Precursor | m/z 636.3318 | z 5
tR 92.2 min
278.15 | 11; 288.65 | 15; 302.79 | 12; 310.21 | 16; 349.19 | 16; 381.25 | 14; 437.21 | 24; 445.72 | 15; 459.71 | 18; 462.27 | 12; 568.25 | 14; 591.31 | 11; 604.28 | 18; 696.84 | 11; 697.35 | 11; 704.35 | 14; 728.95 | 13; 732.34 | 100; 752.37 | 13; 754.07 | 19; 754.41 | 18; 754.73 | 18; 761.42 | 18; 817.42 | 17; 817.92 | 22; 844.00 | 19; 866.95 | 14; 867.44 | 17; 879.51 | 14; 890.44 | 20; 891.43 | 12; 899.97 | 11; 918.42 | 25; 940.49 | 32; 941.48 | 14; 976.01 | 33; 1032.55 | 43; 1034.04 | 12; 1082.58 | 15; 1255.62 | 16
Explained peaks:
ion	m/z
y2 +MK	278.15
y3 +A	349.19
y4 +I	462.27
y5 +E	591.31
y7 +GL	761.42
y11	1255.62
y12++ +H	696.84
y14++ +IQ	817.42
y15++ +V	866.95
y16++ +F	940.49
y17++ +A	976.01
y18++ +L	1032.55
y20+++ +PV	754.07
b5	604.28
b6 +Q	732.34
b7 +W	918.42
b7++	459.71
y13-NH3++	752.37
a6	704.35
internal PVL	310.21
internal PVLA	381.25
y12++ isotope	697.35
y14++ isotope	817.92
What it could be:
1. GERNFQWPVLAFVIQHHDLEGLEIAMK | 0.99
Monoisotopic mass: 3176.6230 Da
Error: -0.1 ppm
Explained intensity: 66%
Cleavages seen: 15 of 26
From protein: E3 ubiquitin-protein ligase MYCBP2 (Mycbp2, Q7TPH6)
Observed mass: 3176.623 Da
Residues whose order the peaks leave open: G1-F5, P8-V9, I14-Q15, H17-E20, G21-L22, M26-K27

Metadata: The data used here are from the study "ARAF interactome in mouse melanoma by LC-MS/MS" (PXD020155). The biological material was derived from Mus musculus. The sample: strain: NRAS-mutated mouse melanoma cells; material: cultured melanoma cells; medium: HAM F-12 with 10% fetal bovine serum; extract: anti-ARAF immunoprecipitation, on-bead tryptic digest. Digested with trypsin. MS2 spectra: HCD, acquired on Q Exactive HF-X.